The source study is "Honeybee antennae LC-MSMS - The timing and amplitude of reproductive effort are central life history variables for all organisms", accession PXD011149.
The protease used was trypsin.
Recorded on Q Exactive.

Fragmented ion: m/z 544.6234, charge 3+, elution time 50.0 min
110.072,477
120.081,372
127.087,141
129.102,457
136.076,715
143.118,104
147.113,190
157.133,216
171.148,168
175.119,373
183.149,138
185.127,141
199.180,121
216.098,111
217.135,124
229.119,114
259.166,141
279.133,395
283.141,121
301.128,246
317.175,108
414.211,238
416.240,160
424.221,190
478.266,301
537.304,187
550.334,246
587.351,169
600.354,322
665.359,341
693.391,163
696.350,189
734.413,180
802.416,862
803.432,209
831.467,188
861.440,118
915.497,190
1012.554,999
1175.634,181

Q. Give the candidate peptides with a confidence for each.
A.
1. ASQGIYPLHDVYIR: 99%

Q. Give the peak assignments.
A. 175.119 = y1 +R, 550.334 = y4 +VYI, 665.359 = y5 +D, 802.416 = y6 +H, 915.497 = y7 +L, 1012.554 = y8 +P, 1175.634 = y9 +Y, 216.098 = int. SQ, 110.072 = immonium H, 136.076 = immonium Y